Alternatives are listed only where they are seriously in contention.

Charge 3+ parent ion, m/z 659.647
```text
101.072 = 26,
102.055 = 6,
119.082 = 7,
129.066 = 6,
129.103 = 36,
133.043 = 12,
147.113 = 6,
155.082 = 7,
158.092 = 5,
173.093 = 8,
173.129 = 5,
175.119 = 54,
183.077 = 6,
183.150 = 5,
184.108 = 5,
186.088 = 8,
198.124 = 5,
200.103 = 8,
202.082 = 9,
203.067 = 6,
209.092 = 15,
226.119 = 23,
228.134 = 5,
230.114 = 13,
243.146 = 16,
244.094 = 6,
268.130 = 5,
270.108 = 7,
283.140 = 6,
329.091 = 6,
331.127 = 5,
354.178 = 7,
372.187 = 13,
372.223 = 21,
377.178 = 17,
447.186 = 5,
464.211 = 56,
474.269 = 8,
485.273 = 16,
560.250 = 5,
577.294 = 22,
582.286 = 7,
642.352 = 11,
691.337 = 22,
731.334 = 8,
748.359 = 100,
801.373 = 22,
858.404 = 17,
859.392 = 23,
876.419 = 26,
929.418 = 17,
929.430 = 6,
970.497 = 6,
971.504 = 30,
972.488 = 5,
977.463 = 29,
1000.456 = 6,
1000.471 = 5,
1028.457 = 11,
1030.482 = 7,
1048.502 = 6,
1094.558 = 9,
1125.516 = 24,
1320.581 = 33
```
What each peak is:
101.072,imm. Q
102.055,imm. E
155.082,int. AT-H2O
158.092,y1-NH3
173.093,int. AT
175.119,y1
186.088,int. QG
200.103,int. QA
202.082,int. NS
203.067,int. SD
226.119,b2-NH3
228.134,int. IN
230.114,int. TQ
243.146,b2
244.094,int. DQ
331.127,int. SDQ
354.178,b3-H2O
372.187,b3
377.178,y3
447.186,y4-NH3
464.211,y4
485.273,b4
577.294,y5
582.286,b5-NH3
691.337,y6
731.334,y7-NH3
748.359,y7
801.373,b7
858.404,y8-H2O
859.392,y8-NH3
876.419,y8
929.430,b8
977.463,y9
1000.471,b9
1048.502,y10
Potential peptides:
1. NKEINSDQATQGNISSDR 0.99
Chemical formula: C77H129N27O34; Calculated mass: 1975.9195 Da; Protein: Sister chromatid cohesion protein PDS5 homolog A (PDS5A, Q29RF7); Precursor neutral mass: 1975.919 Da; Order not shown by the fragments: N1-K2, N5-D7, S16-D17

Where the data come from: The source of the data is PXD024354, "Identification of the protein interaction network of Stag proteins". Origin (species): Homo sapiens. Sample conditions: strain: HCT116 RAD21-mAID-mClover OsTIR1; material: chromatin-bound protein immunoprecipitate. Peptides were produced with trypsin as the protease. Instrument for these spectra: Q Exactive. Note that fragments of known charge are reported as if singly charged.